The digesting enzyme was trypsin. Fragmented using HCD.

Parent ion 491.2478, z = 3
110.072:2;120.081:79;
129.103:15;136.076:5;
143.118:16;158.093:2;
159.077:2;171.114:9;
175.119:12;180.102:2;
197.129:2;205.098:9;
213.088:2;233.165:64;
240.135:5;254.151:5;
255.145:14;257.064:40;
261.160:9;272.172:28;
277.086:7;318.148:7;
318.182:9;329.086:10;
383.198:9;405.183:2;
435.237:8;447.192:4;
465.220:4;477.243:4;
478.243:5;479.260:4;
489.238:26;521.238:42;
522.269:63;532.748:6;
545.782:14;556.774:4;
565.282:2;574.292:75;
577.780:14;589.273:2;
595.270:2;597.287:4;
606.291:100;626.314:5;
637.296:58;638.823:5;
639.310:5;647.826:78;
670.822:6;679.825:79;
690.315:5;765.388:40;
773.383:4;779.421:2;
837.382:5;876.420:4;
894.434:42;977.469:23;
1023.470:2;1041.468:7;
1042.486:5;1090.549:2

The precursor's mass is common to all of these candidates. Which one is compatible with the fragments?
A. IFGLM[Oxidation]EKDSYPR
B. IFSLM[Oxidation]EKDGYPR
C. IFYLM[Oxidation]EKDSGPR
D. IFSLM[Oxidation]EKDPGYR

Answer: A
Tally of matched b and y ions: 15 for A, 6 for B, 5 for C and 4 for D.

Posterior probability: 99%
Fragment assignments:
  175.119 y1
  272.172 y2
  435.237 y3
  522.269 y4
  637.296 y5
  765.388 y6
  383.198 y6(2+)
  894.434 y7
  1041.468 y8
  521.238 y8(2+)
  577.780 y9(2+)
  606.291 y10(2+)
  679.825 y11(2+)
  261.160 b2
  318.182 b3
  158.093 y1-NH3
  255.145 y2-NH3
  876.420 y7-H2O
  977.469 y8-CH4SO
  489.238 y8-CH4SO(2+)
  1090.549 y9-CH4SO
  545.782 y9-CH4SO(2+)
  574.292 y10-CH4SO(2+)
  597.287 y10-H2O(2+)
  647.826 y11-CH4SO(2+)
  670.822 y11-H2O(2+)
  233.165 a2
  143.118 int GL-CO
  171.114 int GL
  205.098 int FG
  277.086 int M[Oxidation]E
  318.148 int GLM[Oxidation]
  405.183 int M[Oxidation]EK
  447.192 int GLM[Oxidation]E
  465.220 int FGLM[Oxidation]
  120.081 F immonium
  136.076 Y immonium